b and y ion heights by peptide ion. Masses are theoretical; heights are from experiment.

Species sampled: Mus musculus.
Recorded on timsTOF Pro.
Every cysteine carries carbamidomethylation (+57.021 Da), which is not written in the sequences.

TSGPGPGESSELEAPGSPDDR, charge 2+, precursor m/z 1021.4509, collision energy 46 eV
400.183 <52> "b5"
502.226 <67> "y4"
554.257 <39> "b7"
589.258 <37> "y5"
646.279 <29> "y6"
683.299 <53> "b8"
743.332 <100> "y7"
770.332 <33> "b9"
814.369 <59> "y8"
943.412 <26> "y9"
986.406 <50> "b11"
1056.496 <21> "y10"
1099.490 <32> "b12"

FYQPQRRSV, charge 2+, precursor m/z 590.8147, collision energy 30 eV
311.139 <80> "b2"
361.219 <72> "y3"
439.198 <100> "b3"
742.432 <50> "y6"
820.410 <62> "b6"
870.490 <72> "y7"
976.511 <49> "b7"
1033.554 <72> "y8"
1063.543 <55> "b8"

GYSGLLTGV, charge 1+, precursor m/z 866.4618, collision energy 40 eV
308.124 <65> "b3"
365.146 <53> "b4"
389.239 <30> "y4"
478.230 <23> "b5"
559.345 <40> "y6"
591.314 <100> "b6"
646.377 <86> "y7"
692.361 <58> "b7"
749.383 <40> "b8"

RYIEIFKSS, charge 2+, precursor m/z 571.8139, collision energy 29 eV
321.177 <15> "y3"
433.256 <30> "b3"
468.245 <27> "y4"
562.298 <53> "b4"
581.329 <41> "y5"
675.382 <100> "b5"
822.451 <84> "b6"
823.456 <87> "y7"
950.546 <30> "b7"

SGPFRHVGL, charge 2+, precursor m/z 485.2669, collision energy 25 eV
425.251 <49> "y4"
545.283 <27> "b5"
581.352 <31> "y5"
682.342 <100> "b6"
728.420 <95> "y6"
781.410 <53> "b7"
825.473 <86> "y7"
882.494 <29> "y8"

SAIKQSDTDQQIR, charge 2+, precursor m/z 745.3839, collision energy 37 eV
400.255 <96> "b4"
528.314 <100> "b5"
544.320 <83> "y4"
615.346 <62> "b6"
659.347 <12> "y5"
730.373 <80> "b7"
760.395 <54> "y6"
875.422 <14> "y7"
946.448 <58> "b9"
962.454 <83> "y8"
1090.512 <67> "y9"

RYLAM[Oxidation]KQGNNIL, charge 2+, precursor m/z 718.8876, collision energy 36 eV
320.172 <66> "b2"
433.256 <87> "b3"
504.293 <44> "b4"
530.293 <84> "y5"
651.328 <99> "b5"
658.352 <72> "y6"
779.423 <100> "b6"
786.447 <70> "y7"
907.482 <72> "b7"
1004.519 <11> "y9"
1078.546 <62> "b9"

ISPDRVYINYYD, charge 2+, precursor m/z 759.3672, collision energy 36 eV
297.108 <100> "y2"
460.171 <55> "y3"
569.304 <87> "b5"
574.214 <90> "y4"
668.373 <98> "b6"
687.298 <97> "y5"
831.436 <79> "b7"
944.520 <78> "b8"
1058.563 <85> "b9"

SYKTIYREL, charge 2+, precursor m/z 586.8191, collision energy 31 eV
379.198 <11> "b3"
417.246 <13> "y3"
480.245 <17> "b4"
580.309 <34> "y4"
593.329 <6> "b5"
693.393 <49> "y5"
756.393 <6> "b6"
794.441 <100> "y6"
912.494 <4> "b7"
922.536 <26> "y7"
1041.536 <3> "b8"
1085.599 <3> "y8"

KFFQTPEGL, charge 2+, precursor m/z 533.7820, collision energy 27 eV
318.166 <71> "y3"
415.219 <87> "y4"
423.239 <58> "b3"
516.266 <100> "y5"
551.298 <81> "b4"
652.345 <70> "b5"
749.398 <48> "b6"
878.441 <50> "b7"
935.462 <70> "b8"

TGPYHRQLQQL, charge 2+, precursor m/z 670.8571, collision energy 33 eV
501.303 <65> "y4"
556.251 <68> "b5"
629.362 <79> "y5"
785.463 <69> "y6"
840.411 <100> "b7"
922.522 <34> "y7"
953.495 <78> "b8"
1081.554 <60> "b9"
1085.585 <36> "y8"

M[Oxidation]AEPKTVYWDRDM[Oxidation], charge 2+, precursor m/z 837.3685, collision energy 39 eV
348.122 <100> "b3"
437.181 <12> "y3"
573.270 <49> "b5"
674.318 <67> "b6"
738.288 <25> "y5"
773.386 <42> "b7"
901.351 <44> "y6"
1000.419 <49> "y7"
1101.467 <88> "y8"

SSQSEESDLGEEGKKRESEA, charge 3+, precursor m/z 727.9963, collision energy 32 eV
303.130 <42> "b3"
390.162 <34> "b4"
519.205 <31> "b5"
591.273 <57> "y5"
610.299 <36> "y11^2"
648.247 <50> "b6"
666.841 <15> "y12^2"
719.368 <50> "y6"
724.355 <43> "y13^2"
767.871 <75> "y14^2"
832.392 <74> "y15^2"
850.306 <25> "b8"
896.913 <100> "y16^2"
940.429 <85> "y17^2"
1004.459 <41> "y18^2"
1033.527 <7> "y9"
1047.975 <53> "y19^2"